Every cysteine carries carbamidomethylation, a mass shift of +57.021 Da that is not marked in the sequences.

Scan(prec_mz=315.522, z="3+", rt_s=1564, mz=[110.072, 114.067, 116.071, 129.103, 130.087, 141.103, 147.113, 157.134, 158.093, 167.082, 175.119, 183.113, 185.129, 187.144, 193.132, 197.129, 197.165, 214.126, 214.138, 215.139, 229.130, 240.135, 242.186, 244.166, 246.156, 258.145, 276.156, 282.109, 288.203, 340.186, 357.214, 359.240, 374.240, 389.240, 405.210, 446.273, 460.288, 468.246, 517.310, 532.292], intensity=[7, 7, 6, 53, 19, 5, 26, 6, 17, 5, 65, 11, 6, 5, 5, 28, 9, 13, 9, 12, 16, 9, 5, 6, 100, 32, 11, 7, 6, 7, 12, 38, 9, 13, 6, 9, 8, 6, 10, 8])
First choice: KLDQTIAR (prob. 99%)
Molecular formula: C40H73N13O13 | Share of listed intensity explained: 52% | Backbone bonds with an ion: 6 of 7 | Order taken from the database: K1-L2
Fragment matches: 175.119: y1, 246.156: y2, 359.240: y3, 460.288: y4, 242.186: b2, 357.214: b3, 158.093: y1-NH3, 229.130: y2-NH3, 340.186: b3-NH3, 468.246: b4-NH3, 157.134: internal IA-CO, 185.129: internal IA, 187.144: internal TI-CO, 197.129: internal TI-H2O, 215.139: internal TI

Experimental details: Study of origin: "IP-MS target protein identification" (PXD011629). The sample: material: SDS-PAGE gel band of immunoprecipitate; treatment: immunoprecipitation with monoclonal antibody; extract: antibody pull-down, in-gel digest. Proteolytic enzyme: trypsin. These are HCD spectra.